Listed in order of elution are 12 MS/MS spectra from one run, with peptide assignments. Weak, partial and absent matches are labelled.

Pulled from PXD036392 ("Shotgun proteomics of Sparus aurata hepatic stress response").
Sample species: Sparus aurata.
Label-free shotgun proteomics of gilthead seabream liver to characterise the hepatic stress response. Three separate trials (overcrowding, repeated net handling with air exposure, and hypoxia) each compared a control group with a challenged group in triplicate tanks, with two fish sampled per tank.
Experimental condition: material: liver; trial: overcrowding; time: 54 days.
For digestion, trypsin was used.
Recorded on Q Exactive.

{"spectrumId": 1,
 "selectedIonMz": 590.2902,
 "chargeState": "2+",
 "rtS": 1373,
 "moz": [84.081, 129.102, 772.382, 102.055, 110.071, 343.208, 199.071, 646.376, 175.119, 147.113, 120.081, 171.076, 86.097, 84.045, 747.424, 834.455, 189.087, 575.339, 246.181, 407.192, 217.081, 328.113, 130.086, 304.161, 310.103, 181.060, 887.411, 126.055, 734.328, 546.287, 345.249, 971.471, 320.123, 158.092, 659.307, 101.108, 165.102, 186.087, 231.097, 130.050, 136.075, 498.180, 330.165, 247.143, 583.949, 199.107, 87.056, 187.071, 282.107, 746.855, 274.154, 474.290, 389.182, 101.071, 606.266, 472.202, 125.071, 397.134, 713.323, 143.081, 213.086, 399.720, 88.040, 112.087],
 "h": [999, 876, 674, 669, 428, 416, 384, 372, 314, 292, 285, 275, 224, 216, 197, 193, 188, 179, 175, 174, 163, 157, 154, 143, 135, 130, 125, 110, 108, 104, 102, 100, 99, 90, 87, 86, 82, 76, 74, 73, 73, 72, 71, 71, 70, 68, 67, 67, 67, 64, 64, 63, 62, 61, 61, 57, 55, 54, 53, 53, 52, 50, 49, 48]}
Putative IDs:
- ESESTATEVVK (99%)
Mods: none | From protein: ATPase family AAA domain containing 3A (ATAD3A, A0A671VQ31) | Position in protein: 898-908 | Measured neutral mass: 1178.566 Da
Ion assignments: 84.045 -> E-H2O immonium; 84.081 -> K-NH3 immonium; 101.108 -> K immonium; 102.055 -> a1; 129.102 -> y1-H2O; 130.086 -> y1-NH3; 147.113 -> y1; 189.087 -> a2; 199.071 -> b2-H2O; 217.081 -> b2; 246.181 -> y2; 328.113 -> b3-H2O; 330.165 -> TEV internal; 345.249 -> y3; 474.290 -> y4; 575.339 -> y5; 646.376 -> y6; 747.424 -> y7; 834.455 -> y8
Further peaks fit a co-eluting peptide: KYDPELEER [z=2] - 175.119 -> y1; 304.161 -> y2; 407.192 -> b3; 546.287 -> y4; 772.382 -> y6; 887.411 -> y7

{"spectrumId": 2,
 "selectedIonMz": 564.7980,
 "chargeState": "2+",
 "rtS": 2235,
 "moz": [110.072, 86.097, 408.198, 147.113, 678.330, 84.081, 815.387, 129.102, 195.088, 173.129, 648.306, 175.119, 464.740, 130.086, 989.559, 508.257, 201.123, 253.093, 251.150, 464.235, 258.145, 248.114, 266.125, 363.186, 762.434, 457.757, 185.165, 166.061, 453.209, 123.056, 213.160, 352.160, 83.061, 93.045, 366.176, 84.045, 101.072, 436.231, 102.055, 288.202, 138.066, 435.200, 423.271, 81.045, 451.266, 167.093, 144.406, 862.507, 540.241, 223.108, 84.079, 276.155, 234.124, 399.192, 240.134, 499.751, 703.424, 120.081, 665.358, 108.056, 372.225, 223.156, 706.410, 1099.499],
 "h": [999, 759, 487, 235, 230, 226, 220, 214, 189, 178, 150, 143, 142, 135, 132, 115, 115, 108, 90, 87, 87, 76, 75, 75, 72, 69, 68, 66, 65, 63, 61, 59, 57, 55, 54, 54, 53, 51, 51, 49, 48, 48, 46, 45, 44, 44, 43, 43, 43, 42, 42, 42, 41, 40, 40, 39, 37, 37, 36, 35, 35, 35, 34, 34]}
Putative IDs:
- LSIHDVTSEK (99%)
Mods: none | From protein: UDP-glucuronosyltransferase (UGT1A1, A0A671XNX3) | Position in protein: 412-421 | Measured neutral mass: 1127.581 Da
Ion assignments: 84.045 -> E-H2O immonium; 84.081 -> K-NH3 immonium; 86.097 -> L/I immonium; 102.055 -> E immonium; 110.072 -> H immonium; 129.102 -> y1-H2O; 130.086 -> y1-NH3; 147.113 -> y1; 173.129 -> a2; 201.123 -> b2; 223.156 -> IH-CO internal; 251.150 -> IH internal; 253.093 -> HD internal; 258.145 -> y2-H2O; 276.155 -> y2; 352.160 -> HDV internal; 363.186 -> y3; 366.176 -> IHD internal; 399.192 -> y7-H2O++; 408.198 -> y7++; 423.271 -> a4; 451.266 -> b4; 453.209 -> SIHD internal; 464.235 -> y4; 464.740 -> y8++; 508.257 -> y9++; 665.358 -> b6; 678.330 -> y6; 815.387 -> y7

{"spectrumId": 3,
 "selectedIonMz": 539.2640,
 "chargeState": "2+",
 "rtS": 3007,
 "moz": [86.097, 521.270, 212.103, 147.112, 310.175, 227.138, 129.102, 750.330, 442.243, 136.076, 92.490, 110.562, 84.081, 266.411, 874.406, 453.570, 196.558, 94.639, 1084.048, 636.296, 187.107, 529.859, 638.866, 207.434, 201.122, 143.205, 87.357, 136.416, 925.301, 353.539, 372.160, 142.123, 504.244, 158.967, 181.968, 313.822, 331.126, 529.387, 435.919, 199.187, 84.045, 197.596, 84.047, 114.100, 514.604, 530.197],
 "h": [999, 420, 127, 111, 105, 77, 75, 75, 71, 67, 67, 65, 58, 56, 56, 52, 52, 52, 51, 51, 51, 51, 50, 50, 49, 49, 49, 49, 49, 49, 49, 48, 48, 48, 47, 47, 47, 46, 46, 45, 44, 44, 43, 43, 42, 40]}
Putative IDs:
- (+42.01)-ALTNDPNYK (99%)
Mods: acetylation on the N-terminus | From protein: Glucose-6-phosphate isomerase (GPI, A0A671TJT3) | Position in protein: 28-36 | Measured neutral mass: 1076.513 Da
Ion assignments: 84.081 -> K-NH3 immonium; 86.097 -> L/I immonium; 129.102 -> y1-H2O; 136.076 -> Y immonium; 147.112 -> y1; 212.103 -> PN internal; 227.138 -> b2; 310.175 -> y2; 331.126 -> TND internal; 504.244 -> y4-NH3; 521.270 -> y4; 636.296 -> y5

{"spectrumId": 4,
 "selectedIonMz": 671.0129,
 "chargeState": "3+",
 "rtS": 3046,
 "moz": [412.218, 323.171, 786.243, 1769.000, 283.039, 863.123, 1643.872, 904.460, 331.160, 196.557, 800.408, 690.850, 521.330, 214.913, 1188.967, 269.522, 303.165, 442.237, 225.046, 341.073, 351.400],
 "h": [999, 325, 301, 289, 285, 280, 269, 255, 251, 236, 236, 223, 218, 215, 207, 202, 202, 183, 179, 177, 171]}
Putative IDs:
- SSGVVSIHHPEPVTATPPQA (60%)
Measured neutral mass: 2010.017 Da
Ion assignments: 303.165 -> a4; 323.171 -> PPQ internal; 331.160 -> b4; 412.218 -> y4; 800.408 -> b16++; 904.460 -> b9

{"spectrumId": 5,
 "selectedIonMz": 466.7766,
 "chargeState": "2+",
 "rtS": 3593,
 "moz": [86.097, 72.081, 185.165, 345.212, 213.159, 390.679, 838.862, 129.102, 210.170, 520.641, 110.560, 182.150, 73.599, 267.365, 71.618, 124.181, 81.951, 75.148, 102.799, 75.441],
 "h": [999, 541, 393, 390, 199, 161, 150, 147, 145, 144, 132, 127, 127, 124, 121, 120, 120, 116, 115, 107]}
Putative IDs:
- LVEFVPTK (90%)
Mods: none | From protein: acetyl-CoA carboxylase (ACACA, A0A671UZ66) | Position in protein: 1942-1949 | Measured neutral mass: 931.539 Da
Ion assignments: 72.081 -> V immonium; 86.097 -> L/I immonium; 129.102 -> y1-H2O; 185.165 -> a2; 213.159 -> b2; 345.212 -> y3

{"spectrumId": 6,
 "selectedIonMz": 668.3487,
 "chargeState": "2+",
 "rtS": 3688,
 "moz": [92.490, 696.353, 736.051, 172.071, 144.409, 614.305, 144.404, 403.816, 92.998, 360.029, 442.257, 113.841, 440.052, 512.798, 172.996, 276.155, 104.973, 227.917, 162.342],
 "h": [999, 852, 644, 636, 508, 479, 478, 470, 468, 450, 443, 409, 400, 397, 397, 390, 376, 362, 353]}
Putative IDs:
- GNNLQIGTYVEK (90%)
Mods: none | From protein: NADH-ubiquinone oxidoreductase 75 kDa subunit, mitochondrial (NDUFS1, A0A671UI22) | Position in protein: 223-234 | Measured neutral mass: 1334.683 Da
Ion assignments: 172.071 -> b2; 276.155 -> y2; 696.353 -> y6

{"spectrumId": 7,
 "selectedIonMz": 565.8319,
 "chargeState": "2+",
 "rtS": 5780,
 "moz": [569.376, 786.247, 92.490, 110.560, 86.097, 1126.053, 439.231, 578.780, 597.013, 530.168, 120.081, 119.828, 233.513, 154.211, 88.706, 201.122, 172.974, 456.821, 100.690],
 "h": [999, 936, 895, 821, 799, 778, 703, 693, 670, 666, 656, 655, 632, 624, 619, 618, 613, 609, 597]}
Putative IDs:
- VTDFVILAPR (60%)
Measured neutral mass: 1129.649 Da
Ion assignments: 86.097 -> L/I immonium; 120.081 -> F immonium; 201.122 -> b2; 569.376 -> y5

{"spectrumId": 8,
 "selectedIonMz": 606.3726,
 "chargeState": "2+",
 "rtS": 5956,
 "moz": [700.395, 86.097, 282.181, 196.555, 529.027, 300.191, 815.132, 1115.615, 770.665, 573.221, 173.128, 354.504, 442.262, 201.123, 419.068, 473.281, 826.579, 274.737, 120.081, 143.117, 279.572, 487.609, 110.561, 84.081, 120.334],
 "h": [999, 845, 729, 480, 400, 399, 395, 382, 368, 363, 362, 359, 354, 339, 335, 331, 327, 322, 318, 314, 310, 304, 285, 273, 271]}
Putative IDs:
- VTVVIPEVSIR (90%)
Mods: none | From protein: glucuronosyltransferase (LOC115573261, A0A671YTP2) | Position in protein: 57-67 | Measured neutral mass: 1210.731 Da
Ion assignments: 86.097 -> L/I immonium; 173.128 -> a2; 201.123 -> b2; 282.181 -> b3-H2O; 300.191 -> b3; 700.395 -> y6

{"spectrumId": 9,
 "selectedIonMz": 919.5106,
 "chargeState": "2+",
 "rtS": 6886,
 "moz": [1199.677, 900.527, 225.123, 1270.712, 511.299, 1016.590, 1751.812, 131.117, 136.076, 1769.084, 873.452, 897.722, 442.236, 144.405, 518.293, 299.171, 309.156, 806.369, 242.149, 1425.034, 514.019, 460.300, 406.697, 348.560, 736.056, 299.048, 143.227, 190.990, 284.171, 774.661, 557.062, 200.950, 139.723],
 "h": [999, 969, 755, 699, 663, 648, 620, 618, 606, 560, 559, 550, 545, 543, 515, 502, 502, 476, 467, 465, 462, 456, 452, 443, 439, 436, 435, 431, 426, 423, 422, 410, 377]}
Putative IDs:
- LQGPATAAEVYLILNHK (90%)
Mods: none | From protein: Glycerol-3-phosphate dehydrogenase [NAD(+)] (GPD1, A0A671W6R1) | Position in protein: 299-315 | Measured neutral mass: 1837.007 Da
Ion assignments: 136.076 -> Y immonium; 225.123 -> b2-NH3; 242.149 -> b2; 284.171 -> y2; 299.171 -> b3; 511.299 -> y4; 900.527 -> y7; 1199.677 -> y10; 1270.712 -> y11

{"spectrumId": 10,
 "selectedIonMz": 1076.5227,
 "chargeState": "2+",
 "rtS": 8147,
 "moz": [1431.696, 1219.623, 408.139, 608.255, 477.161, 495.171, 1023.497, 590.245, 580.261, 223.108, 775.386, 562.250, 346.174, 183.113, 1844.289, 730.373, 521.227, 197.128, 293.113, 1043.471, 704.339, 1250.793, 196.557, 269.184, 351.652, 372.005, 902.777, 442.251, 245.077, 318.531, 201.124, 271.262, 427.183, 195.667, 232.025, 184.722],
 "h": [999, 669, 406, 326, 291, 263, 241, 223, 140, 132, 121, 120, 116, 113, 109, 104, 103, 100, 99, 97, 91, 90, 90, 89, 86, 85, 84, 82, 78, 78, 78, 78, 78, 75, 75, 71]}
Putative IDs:
- ISYEDLPDPVFTAEDAIEK (90%)
Mods: none | From protein: Xanthine dehydrogenase/oxidase (LOC115577014, A0A671YSL1) | Position in protein: 679-697 | Measured neutral mass: 2151.031 Da
Ion assignments: 183.113 -> b2-H2O; 197.128 -> PV internal; 201.124 -> b2; 245.077 -> ED internal; 293.113 -> YE internal; 346.174 -> b3-H2O; 408.139 -> YED internal; 495.171 -> SYED internal; 521.227 -> YEDL internal; 580.261 -> a5; 590.245 -> b5-H2O; 608.255 -> b5; 704.339 -> y6; 775.386 -> y7; 1023.497 -> y9; 1219.623 -> y11; 1431.696 -> y13

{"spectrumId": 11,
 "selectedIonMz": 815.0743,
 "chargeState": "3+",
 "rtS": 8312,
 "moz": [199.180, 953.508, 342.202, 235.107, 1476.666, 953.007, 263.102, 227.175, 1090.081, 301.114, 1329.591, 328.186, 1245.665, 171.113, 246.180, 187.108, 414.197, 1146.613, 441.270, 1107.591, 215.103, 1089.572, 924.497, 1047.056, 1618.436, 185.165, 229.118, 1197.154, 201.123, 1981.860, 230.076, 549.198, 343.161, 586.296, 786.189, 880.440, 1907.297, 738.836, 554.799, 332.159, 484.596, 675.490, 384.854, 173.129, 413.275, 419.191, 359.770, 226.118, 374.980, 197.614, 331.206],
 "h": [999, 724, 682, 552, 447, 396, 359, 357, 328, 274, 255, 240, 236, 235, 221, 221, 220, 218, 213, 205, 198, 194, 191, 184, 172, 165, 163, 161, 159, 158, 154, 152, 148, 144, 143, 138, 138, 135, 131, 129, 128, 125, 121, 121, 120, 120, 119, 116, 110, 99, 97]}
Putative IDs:
- IIDVLNDAIFDEDHDEMVIVK (90%)
Mods: none | From protein: GTP cyclohydrolase 1 (GCH1, A0A671VRT7) | Position in protein: 128-148 | Measured neutral mass: 2442.201 Da
Ion assignments: 199.180 -> a2; 227.175 -> b2; 246.180 -> y2; 301.114 -> NDA internal; 328.186 -> IDV internal; 342.202 -> b3; 343.161 -> LND internal; 413.275 -> a4; 414.197 -> LNDA internal; 441.270 -> b4; 738.836 -> y12++; 1329.591 -> y11; 1476.666 -> y12

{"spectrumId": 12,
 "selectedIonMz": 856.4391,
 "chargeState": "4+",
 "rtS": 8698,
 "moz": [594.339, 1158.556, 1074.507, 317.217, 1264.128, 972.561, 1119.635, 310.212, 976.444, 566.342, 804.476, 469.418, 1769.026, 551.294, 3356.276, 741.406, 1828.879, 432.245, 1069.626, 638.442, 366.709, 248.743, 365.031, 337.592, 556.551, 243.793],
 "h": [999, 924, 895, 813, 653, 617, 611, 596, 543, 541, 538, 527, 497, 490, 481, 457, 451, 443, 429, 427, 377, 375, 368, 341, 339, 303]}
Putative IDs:
- GVFPVLFHPLPAPVWADDVDNRVNFGMDIGK (60%)
Measured neutral mass: 3421.727 Da
Ion assignments: 310.212 -> PVL internal; 317.217 -> y3; 432.245 -> y4; 551.294 -> PAPVW internal; 594.339 -> PVLFH internal; 976.444 -> y17++; 1074.507 -> y19++; 1158.556 -> y21++